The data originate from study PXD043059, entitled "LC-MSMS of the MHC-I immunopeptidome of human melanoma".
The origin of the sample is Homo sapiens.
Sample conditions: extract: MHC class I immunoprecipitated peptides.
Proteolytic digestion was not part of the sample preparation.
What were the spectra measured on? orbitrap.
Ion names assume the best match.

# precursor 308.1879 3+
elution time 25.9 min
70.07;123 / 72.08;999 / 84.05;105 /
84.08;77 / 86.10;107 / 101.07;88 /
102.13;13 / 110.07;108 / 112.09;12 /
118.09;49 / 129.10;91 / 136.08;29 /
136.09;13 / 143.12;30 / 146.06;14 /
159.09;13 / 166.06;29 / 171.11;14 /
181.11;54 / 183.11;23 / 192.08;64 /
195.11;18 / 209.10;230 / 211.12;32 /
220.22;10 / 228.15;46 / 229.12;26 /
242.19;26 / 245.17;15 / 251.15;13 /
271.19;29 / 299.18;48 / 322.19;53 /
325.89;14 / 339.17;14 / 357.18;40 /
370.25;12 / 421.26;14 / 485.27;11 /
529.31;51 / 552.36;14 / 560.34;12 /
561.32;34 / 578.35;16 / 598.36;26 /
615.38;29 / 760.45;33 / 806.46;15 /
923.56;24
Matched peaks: 72.08 -> imm(V) | 84.05 -> imm(Q-NH3) | 84.08 -> imm(K-NH3) | 86.10 -> imm(L/I) | 101.07 -> imm(Q) | 110.07 -> imm(H) | 118.09 -> y1+ | 143.12 -> a2+ | 171.11 -> b2+ | 181.11 -> internal-AH-CO | 209.10 -> internal-AH | 229.12 -> y2-NH3+ | 242.19 -> internal-LK | 251.15 -> internal-HL | 322.19 -> internal-AHL | 357.18 -> y3-NH3+ | 370.25 -> internal-LKQ | 421.26 -> b4+ | 485.27 -> y4-NH3+ | 598.36 -> y5-NH3+ | 615.38 -> y5+ | 806.46 -> y7-NH3+
Interpretation: VAHLKQQV
Confidence in the match: fairly high
Modified residues: none; Theoretical neutral mass: 921.5396 Da; Error: +2.5 ppm; Intensity explained: 72%; Backbone bonds with an ion: 4 of 7; From protein: Ubiquitin-like protein ISG15 (ISG15, P05161); Neutral mass: 921.542 Da